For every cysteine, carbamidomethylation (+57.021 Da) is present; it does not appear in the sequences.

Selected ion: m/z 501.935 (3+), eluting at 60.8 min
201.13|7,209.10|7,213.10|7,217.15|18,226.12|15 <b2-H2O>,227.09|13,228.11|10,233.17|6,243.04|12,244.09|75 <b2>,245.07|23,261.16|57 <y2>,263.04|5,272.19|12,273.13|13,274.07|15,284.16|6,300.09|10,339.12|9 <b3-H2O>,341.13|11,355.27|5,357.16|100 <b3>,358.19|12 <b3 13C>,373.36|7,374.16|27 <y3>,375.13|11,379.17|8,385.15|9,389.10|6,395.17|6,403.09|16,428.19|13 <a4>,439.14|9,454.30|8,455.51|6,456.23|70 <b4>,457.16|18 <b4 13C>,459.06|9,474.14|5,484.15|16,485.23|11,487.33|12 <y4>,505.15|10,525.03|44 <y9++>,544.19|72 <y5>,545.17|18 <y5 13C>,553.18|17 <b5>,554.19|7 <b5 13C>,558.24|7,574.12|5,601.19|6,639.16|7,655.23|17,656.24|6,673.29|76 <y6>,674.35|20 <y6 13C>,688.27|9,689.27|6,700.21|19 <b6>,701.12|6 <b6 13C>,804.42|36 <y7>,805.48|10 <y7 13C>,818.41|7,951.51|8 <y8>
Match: DQLVPFMEGLLNK
Certainty: near certain
Modifications: none
Chemical formula: C68H110N16O20S
Calculated mass: 1502.7803 Da
Backbone bonds with an ion: 10 of 12
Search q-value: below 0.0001
Order not fixed by the main ion series: D1-Q2, N12-K13

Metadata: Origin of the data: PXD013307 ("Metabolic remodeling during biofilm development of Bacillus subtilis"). Species of origin: Bacillus subtilis subsp. subtilis NCIB 3610 = ATCC 6051 = DSM 10. Sample details: strain: NCIB 3610; material: pellicle biofilm cells; time: 32 h. The protease here was trypsin. The experiment used HCD for fragmentation. Low-resolution MS/MS; allow 0.5 m/z on fragment masses.